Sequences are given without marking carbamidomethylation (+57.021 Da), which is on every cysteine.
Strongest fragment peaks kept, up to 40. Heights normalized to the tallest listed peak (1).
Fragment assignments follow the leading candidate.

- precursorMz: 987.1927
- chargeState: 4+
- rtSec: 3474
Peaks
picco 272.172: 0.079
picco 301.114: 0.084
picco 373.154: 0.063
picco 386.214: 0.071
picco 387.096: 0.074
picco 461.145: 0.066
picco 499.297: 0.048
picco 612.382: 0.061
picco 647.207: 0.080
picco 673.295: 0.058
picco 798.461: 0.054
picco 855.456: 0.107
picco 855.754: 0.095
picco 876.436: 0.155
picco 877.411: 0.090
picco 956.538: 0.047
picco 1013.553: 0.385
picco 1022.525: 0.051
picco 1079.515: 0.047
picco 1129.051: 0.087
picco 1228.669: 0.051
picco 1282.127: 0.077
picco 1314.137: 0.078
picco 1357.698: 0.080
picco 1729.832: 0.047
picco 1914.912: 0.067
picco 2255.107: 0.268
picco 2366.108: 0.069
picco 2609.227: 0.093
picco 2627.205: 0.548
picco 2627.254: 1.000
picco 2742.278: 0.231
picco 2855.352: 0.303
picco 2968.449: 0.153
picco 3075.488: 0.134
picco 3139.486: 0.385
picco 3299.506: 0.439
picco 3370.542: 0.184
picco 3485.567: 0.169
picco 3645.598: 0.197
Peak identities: 272.172 = y2, 301.114 = b3, 373.154 = internal PM[Oxidation]Q, 386.214 = y3, 461.145 = b4, 499.297 = y4, 612.382 = y5, 647.207 = b6, 798.461 = y6, 876.436 = y24+++, 956.538 = y8, 1013.553 = y9, 1079.515 = y20++, 1228.669 = y11, 1282.127 = y24-CH4SO++, 1314.137 = y24++, 1357.698 = y12, 1729.832 = y16, 1914.912 = y18, 2255.107 = y21, 2366.108 = y22-NH3, 2609.227 = y24-H2O, 2627.254 = y24, 2742.278 = y25, 2855.352 = y26, 2968.449 = y27, 3075.488 = y29-CH4SO, 3139.486 = y29, 3299.506 = y30, 3370.542 = y31, 3485.567 = y32, 3645.598 = y33
Likeliest peptide: GDQCDACGNLLDPM[Oxidation]QPDKNAAGEDESKGTGWLINPR
Chance of being right: 0.99
PTMs: oxidation on M14
Elemental formula: C161H253N49O61S3
Monoisotopic mass: 3944.7364 Da
Share of listed intensity explained: 83%
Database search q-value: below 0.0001
Protein: methionine--tRNA ligase (SMACR_05195, A0A8S8ZUZ7)
Protein positions: 168-203
Protein's organism: Sordaria macrospora
Precursor neutral mass: 3944.742 Da

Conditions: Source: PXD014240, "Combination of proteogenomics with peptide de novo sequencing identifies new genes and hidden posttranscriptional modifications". Organism(s): Sordaria macrospora. The sample: strain: R19027 (wild type); genotype: wild type; genome: PRJNA391581; material: mycelium; time: 7 days; medium: BMM liquid medium; method: trypsin digestion, pH 8. Digest: trypsin.